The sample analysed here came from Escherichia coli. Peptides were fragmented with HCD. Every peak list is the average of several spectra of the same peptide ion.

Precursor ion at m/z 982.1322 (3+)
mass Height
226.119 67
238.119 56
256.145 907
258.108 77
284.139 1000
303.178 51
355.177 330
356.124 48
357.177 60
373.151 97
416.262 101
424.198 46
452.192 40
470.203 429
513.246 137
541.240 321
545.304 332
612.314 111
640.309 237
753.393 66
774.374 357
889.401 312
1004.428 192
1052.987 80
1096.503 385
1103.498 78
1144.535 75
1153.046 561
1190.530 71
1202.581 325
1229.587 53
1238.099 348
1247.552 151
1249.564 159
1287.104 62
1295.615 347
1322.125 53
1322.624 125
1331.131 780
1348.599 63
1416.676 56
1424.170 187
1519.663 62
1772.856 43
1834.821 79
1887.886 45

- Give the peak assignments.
  - 284.139: b2
- 256.145: a2
- 1331.131: y25(2+)
- 1153.046: y21(2+)
- 470.203: b4
- 1096.503: y20(2+)
- 774.374: y6
- 1238.099: y23(2+)
- 1295.615: y24(2+)
- 545.304: y4
- 355.177: b3
- 1202.581: y22(2+)
- 541.240: b5
- 889.401: y7
- 640.309: b6
- 1004.428: y8
- 1424.170: y26(2+)
- 1247.552: y11
- 513.246: a5
- 1322.624: y25-17(2+)
- 612.314: a6
- 416.262: y3
- 373.151: WAD internal
- 1052.987: y19(2+)
- 1834.821: y17
- 1103.498: y9
- 258.108: ADA internal
- 1144.535: y21-17(2+)
- 1190.530: y10
- 753.393: b7
- 1348.599: y12
- 1519.663: y14
- 1287.104: y24-17(2+)
- 357.177: ADAV internal
- 1322.125: y25-18(2+)
- 303.178: y2
- 452.192: b4-18

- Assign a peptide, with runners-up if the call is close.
  PWADAVISNRPFAGNTGSVDDNDEIQR
Estimated confidence: near certain, 99%